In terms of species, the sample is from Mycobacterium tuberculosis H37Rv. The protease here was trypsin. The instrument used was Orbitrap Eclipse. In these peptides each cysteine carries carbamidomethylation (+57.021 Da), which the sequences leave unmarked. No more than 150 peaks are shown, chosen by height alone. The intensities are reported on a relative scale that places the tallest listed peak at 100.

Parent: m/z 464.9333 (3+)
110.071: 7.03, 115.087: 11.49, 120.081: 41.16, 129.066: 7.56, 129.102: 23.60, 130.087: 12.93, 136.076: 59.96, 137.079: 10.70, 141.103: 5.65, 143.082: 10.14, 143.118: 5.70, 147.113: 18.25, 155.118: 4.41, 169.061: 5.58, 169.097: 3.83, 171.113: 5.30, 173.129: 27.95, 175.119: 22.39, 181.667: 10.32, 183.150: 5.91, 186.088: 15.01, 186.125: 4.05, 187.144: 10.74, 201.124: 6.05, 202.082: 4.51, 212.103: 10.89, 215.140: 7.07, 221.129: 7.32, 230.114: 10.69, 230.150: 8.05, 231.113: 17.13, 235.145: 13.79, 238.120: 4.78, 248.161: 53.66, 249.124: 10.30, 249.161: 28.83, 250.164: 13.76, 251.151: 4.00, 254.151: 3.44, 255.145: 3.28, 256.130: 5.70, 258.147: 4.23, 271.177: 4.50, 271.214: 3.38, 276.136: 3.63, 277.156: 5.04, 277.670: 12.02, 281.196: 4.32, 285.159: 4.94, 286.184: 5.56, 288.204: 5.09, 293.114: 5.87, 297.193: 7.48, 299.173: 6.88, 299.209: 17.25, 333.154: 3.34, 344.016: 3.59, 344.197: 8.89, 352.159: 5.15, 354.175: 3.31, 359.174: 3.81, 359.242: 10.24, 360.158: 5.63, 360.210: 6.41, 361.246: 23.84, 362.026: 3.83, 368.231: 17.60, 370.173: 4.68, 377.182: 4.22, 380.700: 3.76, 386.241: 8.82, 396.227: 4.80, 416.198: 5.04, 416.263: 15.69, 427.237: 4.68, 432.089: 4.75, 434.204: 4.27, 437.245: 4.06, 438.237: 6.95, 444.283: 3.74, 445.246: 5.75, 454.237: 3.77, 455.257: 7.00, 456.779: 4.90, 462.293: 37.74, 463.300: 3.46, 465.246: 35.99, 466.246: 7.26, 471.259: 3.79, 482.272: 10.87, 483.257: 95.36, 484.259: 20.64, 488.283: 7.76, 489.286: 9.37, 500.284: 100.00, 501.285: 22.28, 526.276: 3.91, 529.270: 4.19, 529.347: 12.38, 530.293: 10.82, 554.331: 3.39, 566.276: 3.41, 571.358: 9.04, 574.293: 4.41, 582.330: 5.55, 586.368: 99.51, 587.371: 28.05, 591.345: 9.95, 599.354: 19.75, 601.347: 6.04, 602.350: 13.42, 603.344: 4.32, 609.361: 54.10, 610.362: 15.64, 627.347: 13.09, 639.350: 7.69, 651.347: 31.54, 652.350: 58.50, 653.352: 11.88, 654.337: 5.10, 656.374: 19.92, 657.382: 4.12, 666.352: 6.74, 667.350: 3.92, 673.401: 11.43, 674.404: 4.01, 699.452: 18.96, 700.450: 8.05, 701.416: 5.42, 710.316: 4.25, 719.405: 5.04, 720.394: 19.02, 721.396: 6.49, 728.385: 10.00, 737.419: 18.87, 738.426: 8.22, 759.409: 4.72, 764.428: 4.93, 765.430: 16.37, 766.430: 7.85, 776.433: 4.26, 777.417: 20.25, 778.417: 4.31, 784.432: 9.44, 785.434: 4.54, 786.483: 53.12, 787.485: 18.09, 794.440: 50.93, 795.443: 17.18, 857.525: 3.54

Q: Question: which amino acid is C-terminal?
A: Lysine, symbol K.

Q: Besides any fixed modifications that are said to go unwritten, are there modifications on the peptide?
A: No modification to report.

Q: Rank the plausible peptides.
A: KGISNVGQFTLTK
Assignment confidence: 99%

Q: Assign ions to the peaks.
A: 147.113 y1 | 248.161 y2 | 361.246 y3 | 462.293 y4 | 609.361 y5 | 737.419 y6 | 794.440 y7 | 186.125 b2 | 299.209 b3 | 386.241 b4 | 500.284 b5 | 599.354 b6 | 656.374 b7 | 784.432 b8 | 129.102 y1-H2O | 130.087 y1-NH3 | 230.150 y2-H2O | 444.283 y4-H2O | 591.345 y5-H2O | 719.405 y6-H2O | 720.394 y6-NH3 | 360.210 y6-H2O^2+ | 776.433 y7-H2O | 777.417 y7-NH3 | 169.097 b2-NH3 | 281.196 b3-H2O | 141.103 b3-H2O^2+ | 368.231 b4-H2O | 482.272 b5-H2O | 483.257 b5-NH3 | 582.330 b6-NH3 | 639.350 b7-NH3 | 271.214 a3 | 571.358 a6 | 143.118 internal-GI-CO | 171.113 internal-GI | 173.129 internal-IS-CO | 186.088 internal-GQ | 187.144 internal-TL-CO | 201.124 internal-IS | 202.082 internal-SN | 215.140 internal-TL | 221.129 internal-FT-CO | 231.113 internal-FT-H2O | 249.124 internal-FT | 258.147 internal-GIS | 276.136 internal-QF | 285.159 internal-VGQ | 333.154 internal-GQF | 359.174 internal-QFT-H2O | 377.182 internal-QFT | 434.204 internal-GQFT | 120.081 immonium F | 463.300 y4 isotope | 484.259 b5-NH3 isotope | 501.285 b5 isotope | 610.362 y5 isotope | 657.382 b7 isotope | 721.396 y6-NH3 isotope | 738.426 y6 isotope | 778.417 y7-NH3 isotope | 785.434 b8 isotope | 795.443 y7 isotope

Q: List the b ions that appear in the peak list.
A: b2, b3, b4, b5, b6, b7 and b8.

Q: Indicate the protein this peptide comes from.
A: S-adenosylmethionine-dependent methyltransferase UmaA (umaA, Q6MX39), residues 274 to 286.